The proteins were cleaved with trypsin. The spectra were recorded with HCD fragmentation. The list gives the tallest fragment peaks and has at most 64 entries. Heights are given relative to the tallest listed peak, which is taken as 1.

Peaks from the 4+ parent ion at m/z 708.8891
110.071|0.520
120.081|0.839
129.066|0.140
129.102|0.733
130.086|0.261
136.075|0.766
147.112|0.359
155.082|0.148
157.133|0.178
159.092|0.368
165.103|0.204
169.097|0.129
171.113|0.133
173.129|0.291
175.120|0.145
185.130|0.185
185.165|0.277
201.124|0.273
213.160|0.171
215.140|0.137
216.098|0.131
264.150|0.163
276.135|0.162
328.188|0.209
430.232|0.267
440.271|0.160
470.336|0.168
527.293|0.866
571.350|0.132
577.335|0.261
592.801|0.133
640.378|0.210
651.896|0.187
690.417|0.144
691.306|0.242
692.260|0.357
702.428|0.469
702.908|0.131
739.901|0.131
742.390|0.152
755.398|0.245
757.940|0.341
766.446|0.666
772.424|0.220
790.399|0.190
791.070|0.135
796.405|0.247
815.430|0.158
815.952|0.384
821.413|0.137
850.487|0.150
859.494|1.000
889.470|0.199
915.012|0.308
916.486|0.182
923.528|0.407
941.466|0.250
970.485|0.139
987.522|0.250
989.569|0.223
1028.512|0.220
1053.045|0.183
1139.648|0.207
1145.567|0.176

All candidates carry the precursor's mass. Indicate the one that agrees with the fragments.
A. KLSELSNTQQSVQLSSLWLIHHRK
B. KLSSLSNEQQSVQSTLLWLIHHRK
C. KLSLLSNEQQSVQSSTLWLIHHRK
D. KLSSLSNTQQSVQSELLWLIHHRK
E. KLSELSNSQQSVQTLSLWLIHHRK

Answer: E

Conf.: very strong
Peak identities: y1 = 147.112, y3 = 440.271, y4 = 577.335, y5 = 690.417, y7 = 989.569, y10^2+ = 651.896, y11^2+ = 702.428, y12^2+ = 766.446, y14^2+ = 859.494, y15^2+ = 923.528, b5 = 571.350, b7 = 772.424, b8^2+ = 430.232, b9 = 987.522, y1-H2O = 129.102, y1-NH3 = 130.086, y12-NH3^2+ = 757.940, y14-H2O^2+ = 850.487, y15-NH3^2+ = 915.012, b6-H2O = 640.378, b7-NH3 = 755.398, b9-NH3 = 970.485, b11-H2O^2+ = 592.801, int. LS-CO = 173.129, int. LS = 201.124, int. TL = 215.140, int. SQ = 216.098, Imm-H = 110.071, Imm-W = 159.092